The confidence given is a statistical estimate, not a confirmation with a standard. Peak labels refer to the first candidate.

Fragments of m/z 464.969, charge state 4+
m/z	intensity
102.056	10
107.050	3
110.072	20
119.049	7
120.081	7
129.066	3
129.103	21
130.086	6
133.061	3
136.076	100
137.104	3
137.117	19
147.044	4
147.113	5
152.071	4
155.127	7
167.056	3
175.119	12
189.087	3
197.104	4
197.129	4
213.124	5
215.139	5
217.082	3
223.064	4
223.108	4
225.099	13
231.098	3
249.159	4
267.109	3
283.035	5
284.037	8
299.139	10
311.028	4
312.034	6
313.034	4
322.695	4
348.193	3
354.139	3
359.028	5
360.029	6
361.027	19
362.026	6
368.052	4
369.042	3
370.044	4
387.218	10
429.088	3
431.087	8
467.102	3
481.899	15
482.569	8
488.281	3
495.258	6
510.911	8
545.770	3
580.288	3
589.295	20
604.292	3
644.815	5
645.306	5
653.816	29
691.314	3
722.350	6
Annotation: 175.119 [y1], 488.281 [y4], 322.695 [y5^2], 387.218 [y6^2], 495.258 [y8^2], 589.295 [y10^2], 653.816 [y11^2], 722.350 [y12^2], 481.899 [y12^3], 510.911 [y13^3], 580.288 [y10-H2O^2], 644.815 [y11-H2O^2], 645.306 [y11-NH3^2], 267.109 [b4-H2O^2], 299.139 [a2], 189.087 [internal ST], 197.104 [internal SH-CO], 217.082 [internal ES], 225.099 [internal SH], 354.139 [internal SHE], 102.056 [imm(E)], 110.072 [imm(H)], 136.076 [imm(Y)]
Assignment: YYSHESTSEEREALR
Confidence: very high, 99%
Modifications: none
Chemical formula: C78H117N23O30
Theoretical neutral mass: 1855.8337 Da
Intensity explained: 56%
From protein: TBC1 domain family member 16 (TBC1D16, Q8TBP0)
Protein's organism: Homo sapiens
Order not fixed by the main ion series: S6-T7, S8-E9, E12-L14

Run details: The biological source of the sample is Homo sapiens. Recorded for this sample: material: breast tumour tissue (FFPE) spiked with super-SILAC mix. The digesting enzyme was trypsin. How were the ions fragmented? By HCD.